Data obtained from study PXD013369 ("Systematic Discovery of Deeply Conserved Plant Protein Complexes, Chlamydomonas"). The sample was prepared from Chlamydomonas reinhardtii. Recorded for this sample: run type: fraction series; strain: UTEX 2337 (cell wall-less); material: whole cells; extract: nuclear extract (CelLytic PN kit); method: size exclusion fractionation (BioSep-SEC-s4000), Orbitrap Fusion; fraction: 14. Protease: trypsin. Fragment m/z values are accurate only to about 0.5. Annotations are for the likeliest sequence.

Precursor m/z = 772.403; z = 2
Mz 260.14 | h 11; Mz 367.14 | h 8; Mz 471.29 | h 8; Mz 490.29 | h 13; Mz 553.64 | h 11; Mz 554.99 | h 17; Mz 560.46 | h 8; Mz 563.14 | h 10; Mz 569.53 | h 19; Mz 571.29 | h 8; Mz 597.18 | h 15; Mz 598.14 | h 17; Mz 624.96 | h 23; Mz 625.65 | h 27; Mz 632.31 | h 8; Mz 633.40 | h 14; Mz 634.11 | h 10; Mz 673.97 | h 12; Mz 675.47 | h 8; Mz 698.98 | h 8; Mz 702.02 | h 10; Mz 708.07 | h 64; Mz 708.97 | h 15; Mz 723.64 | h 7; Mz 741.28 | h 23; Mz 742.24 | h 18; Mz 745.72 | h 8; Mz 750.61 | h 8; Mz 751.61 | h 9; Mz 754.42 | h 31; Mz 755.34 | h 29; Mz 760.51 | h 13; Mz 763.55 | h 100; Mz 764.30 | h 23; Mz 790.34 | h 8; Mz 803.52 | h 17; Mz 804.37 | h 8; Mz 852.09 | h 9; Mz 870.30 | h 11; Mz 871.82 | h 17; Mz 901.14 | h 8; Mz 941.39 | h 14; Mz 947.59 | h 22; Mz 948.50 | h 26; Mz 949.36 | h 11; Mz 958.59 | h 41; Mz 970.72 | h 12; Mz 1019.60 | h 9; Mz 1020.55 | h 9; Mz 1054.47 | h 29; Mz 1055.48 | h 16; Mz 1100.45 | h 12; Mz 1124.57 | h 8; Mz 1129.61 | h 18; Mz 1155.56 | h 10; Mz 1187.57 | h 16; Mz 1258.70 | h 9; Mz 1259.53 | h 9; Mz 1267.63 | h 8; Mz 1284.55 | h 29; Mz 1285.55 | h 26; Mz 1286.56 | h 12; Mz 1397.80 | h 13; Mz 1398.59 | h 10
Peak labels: 260.14 y2 +LK, 490.29 y4 +TE, 803.52 y7 +EAL, 1019.60 y9 +TD, 1187.57 y11 +PA, 1258.70 y12 +A, 708.07 y13²⁺ +R, 741.28 b7, 870.30 b8 +E, 941.39 b9 +A, 471.29 b9²⁺, 1054.47 b10 +L, 1155.56 b11 +T, 1284.55 b12 +E, 698.98 y13-H2O²⁺, 1267.63 b12-NH3, 763.55 precursor-H2O²⁺, 804.37 y7 M+1, 1055.48 b10 M+1, 1259.53 y12 M+1, 1285.55 b12 M+1
Top hit: ERAPATDEALTELK, almost certain
PTMs: none; Theoretical neutral mass: 1542.7890 Da; Matched intensity: 41%; Bonds covered: 10 of 13; Neutral mass: 1542.791 Da; Order not fixed by the main ion series: P4-A5, T6-D7, L13-K14